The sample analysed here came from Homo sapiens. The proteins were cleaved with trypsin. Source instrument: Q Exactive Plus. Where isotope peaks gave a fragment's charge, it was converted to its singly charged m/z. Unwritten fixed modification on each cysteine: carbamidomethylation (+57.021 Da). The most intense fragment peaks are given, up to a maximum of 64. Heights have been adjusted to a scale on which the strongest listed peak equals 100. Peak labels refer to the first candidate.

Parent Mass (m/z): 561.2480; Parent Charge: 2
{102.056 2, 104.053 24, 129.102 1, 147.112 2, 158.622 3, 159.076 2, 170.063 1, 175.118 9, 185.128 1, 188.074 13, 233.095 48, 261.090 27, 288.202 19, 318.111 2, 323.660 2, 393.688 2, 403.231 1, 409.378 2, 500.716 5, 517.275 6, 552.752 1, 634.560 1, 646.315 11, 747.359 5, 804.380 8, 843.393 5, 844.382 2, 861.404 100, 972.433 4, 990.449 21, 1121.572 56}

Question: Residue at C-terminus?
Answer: Arginine, R.

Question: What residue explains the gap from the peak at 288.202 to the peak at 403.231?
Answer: Delta = 115.029; match: aspartate (D) (residue mass 115.027).

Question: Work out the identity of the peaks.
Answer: {"immonium E": 102.06, "immonium M": 104.05, "int GT": 159.08, "y1": 175.12, "a2": 233.10, "b2": 261.09, "y2": 288.20, "b3": 318.11, "y5^2+": 323.66, "y7-H2O^2+": 393.69, "y3": 403.23, "y4": 517.28, "y5": 646.32, "y6": 747.36, "y7": 804.38, "y8-H2O": 843.39, "y8-NH3": 844.38, "y8": 861.40, "y9-H2O": 972.43, "y9": 990.45}

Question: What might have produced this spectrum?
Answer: MEGGTENDLR, probability 0.99

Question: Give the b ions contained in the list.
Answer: b2 and b3.

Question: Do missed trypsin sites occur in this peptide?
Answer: No missed cleavages.